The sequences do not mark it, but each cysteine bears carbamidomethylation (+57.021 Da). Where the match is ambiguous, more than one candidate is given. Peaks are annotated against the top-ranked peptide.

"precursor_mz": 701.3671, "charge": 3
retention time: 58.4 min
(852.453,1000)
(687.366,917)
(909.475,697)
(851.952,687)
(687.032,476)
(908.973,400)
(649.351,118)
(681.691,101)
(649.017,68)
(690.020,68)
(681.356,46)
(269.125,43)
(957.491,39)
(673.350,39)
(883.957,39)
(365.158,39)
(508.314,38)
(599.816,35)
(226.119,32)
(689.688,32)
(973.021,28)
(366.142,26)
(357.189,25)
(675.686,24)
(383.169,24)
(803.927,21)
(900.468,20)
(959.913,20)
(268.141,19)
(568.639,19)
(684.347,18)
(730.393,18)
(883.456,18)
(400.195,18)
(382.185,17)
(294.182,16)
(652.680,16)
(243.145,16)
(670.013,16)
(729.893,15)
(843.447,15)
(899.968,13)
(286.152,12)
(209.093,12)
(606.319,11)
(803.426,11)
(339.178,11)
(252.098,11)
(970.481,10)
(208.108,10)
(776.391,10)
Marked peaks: y2 (294.182) | y4 (508.314) | y10(2+) (599.816) | y11(2+) (673.350) | y12(2+) (729.893) | y13(2+) (803.426) | y14(2+) (851.952) | y15(2+) (908.973) | y15(3+) (606.319) | y16(2+) (973.021) | y16(3+) (649.017) | b2 (286.152) | b3 (400.195) | y14-17(2+) (843.447) | y15-18(2+) (899.968) | y15-17(2+) (900.468) | b2-18 (268.141) | b2-17 (269.125) | b3-18 (382.185) | b3-17 (383.169) | y16(3+) 13C (649.351) | y12(2+) 13C (730.393) | y13(2+) 13C (803.927) | y14(2+) 13C (852.453) | y15(2+) 13C (909.475)
Leading candidate: [+43.0058]-NKNPFLFGSNRFETLFK (probable)
PTMs: carbamylation on the N-terminus | Share of listed intensity explained: 62% | Backbone bonds with an ion: 9 of 16 | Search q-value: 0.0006 | Measured neutral mass: 2101.079 Da | Stretches of unproven order: G8-E13, T14-L15, F16-K17

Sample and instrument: Proteins were proteolysed with trypsin. Mass spectrometer: LTQ Orbitrap. Fragmentation method: CID.